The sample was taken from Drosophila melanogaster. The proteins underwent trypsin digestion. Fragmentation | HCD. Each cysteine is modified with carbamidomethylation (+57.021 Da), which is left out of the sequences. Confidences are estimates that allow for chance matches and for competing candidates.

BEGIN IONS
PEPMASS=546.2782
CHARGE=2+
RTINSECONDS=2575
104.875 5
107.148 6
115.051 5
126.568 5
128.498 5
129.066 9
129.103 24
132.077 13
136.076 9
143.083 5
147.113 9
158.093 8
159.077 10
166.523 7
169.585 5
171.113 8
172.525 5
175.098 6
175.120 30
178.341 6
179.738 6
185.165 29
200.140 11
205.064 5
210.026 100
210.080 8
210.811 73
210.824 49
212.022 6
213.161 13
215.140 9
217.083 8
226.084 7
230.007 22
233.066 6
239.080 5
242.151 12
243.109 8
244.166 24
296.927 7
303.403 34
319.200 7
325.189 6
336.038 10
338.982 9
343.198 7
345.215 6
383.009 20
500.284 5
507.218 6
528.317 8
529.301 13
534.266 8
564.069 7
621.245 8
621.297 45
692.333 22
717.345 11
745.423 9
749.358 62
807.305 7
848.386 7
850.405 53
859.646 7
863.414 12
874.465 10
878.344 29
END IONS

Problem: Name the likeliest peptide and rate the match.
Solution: AGLTGASSSNAR
Match probability: 99%

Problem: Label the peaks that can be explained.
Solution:
mz,ion
129.066,b2
158.093,y1-NH3
175.120,y1
242.151,b3
325.189,b4-H2O
343.198,b4
534.266,y5
621.297,y6
692.333,y7
749.358,y8
850.405,y9

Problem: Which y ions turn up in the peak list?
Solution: y1, y5, y6, y7, y8 and y9.